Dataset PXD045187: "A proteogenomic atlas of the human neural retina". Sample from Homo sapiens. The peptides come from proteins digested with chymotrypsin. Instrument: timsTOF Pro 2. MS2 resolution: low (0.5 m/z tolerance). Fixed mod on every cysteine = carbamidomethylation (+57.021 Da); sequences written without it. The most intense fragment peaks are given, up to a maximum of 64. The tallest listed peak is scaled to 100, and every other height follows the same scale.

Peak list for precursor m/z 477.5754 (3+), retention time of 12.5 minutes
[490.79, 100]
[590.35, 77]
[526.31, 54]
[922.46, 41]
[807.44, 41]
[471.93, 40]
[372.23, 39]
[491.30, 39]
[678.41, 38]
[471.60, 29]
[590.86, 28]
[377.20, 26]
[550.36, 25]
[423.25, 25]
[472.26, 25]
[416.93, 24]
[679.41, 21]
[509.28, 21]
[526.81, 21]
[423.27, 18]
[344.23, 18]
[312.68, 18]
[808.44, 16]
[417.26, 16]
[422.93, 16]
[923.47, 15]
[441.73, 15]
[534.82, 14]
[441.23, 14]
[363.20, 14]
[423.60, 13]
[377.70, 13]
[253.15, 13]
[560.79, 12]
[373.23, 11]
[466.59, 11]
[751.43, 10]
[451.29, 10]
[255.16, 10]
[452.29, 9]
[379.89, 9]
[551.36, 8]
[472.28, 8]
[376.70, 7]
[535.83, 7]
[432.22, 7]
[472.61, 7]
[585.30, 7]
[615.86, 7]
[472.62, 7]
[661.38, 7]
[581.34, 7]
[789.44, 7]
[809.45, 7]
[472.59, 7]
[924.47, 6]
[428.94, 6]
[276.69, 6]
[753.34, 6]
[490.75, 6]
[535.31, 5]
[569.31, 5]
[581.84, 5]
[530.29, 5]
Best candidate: RSQHDEQVRLY
How sure: 99%
PTMs: none; Chemical formula: C60H95N21O20; Monoisotopic mass: 1429.7062 Da; Error: -1.3 ppm; Bond coverage: 6 of 10; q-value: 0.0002; Organism: Homo sapiens; Observed mass: 1429.704 Da; Order not shown by the fragments: R1-Q3, R9-Y11
Marked peaks:
- 490.79: b8(2+)
- 922.46: y7
- 807.44: y6
- 471.93: precursor-H2O(3+)
- 372.23: b3
- 678.41: y5
- 377.20: b6(2+)
- 550.36: y4
- 679.41: y5 13C
- 509.28: b4
- 344.23: a3
- 312.68: b5(2+)
- 808.44: y6 13C
- 923.47: y7 13C
- 441.23: b7(2+)
- 373.23: b3 13C
- 451.29: y3
- 255.16: b4(2+)
- 551.36: y4 13C
- 432.22: b7-H2O(2+)
- 585.30: y9-H2O(2+)
- 661.38: y5-NH3
- 789.44: y6-H2O
- 753.34: b6
- 530.29: y8(2+)